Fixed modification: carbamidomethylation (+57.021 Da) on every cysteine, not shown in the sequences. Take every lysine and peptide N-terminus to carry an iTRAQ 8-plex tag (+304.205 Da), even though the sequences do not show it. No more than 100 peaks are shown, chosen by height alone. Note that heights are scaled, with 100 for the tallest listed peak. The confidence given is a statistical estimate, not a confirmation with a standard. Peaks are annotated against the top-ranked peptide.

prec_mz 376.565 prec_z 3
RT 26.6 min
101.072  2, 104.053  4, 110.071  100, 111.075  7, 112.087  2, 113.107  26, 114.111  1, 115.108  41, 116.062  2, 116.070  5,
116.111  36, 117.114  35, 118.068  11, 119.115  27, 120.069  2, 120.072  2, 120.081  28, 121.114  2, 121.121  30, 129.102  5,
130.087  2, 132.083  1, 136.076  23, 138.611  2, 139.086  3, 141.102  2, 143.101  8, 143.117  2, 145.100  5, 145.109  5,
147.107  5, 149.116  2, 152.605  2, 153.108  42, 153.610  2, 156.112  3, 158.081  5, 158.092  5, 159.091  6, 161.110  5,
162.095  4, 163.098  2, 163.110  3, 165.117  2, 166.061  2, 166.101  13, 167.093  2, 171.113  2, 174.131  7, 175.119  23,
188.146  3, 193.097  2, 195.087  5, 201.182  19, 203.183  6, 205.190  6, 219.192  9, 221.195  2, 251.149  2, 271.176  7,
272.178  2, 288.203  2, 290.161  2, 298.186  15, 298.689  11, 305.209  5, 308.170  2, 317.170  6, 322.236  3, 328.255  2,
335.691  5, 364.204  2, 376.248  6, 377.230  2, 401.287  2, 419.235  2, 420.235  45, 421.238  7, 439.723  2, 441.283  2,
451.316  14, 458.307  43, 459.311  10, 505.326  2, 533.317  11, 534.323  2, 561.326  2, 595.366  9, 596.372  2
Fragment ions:
- y1 +R, 175.119
- y2 +L, 288.203
- y3 +L, 401.287
- y4 +G, 458.307
- y5 +H, 595.366
- y5++, 298.186
- b1 +N[Deamidated], 420.235
- b2 +L, 533.317
- b3++ +H, 335.691
- b4++ +G, 364.204
- y1-NH3, 158.092
- y2-NH3, 271.176
- y4-NH3, 441.283
- a2, 505.326
- internal GL-CO, 143.117
- internal HG-CO, 167.093
- internal GL, 171.113
- internal HG, 195.087
- internal LH, 251.149
- internal LHG, 308.170
- immonium H, 110.071
- immonium R-NH3, 112.087
- intact tag, 305.209
- reporter ion, 113.107
- reporter ion, 114.111
- reporter ion, 115.108
- reporter ion, 116.111
- reporter ion, 117.114
- reporter ion, 119.115
- reporter ion, 121.114
- reporter ion, 121.121
- immonium H 13C, 111.075
- y2-NH3 13C, 272.178
- y5++ 13C, 298.689
- b1 13C, 421.238
- y4 13C, 459.311
- b2 13C, 534.323
- y5 13C, 596.372
Sequence: N[Deamidated]LHGLLR
Confidence in the match: favoured
Alternative assignments: DLHGILR (outside chance)
The evidence is split between these peptides.
Measured neutral mass: 1126.673 Da

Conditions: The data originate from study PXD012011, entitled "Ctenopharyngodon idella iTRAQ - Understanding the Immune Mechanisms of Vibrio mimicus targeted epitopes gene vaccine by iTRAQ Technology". Material from Ctenopharyngodon idella was analysed. Grass carp were immunised with a targeted-epitope gene vaccine against Vibrio mimicus and the host proteome was compared with a control using iTRAQ labelling. The samples were the same as those used for RNA sequencing. Protease for the digest: trypsin. Tandem mass spectra were obtained on Q Exactive.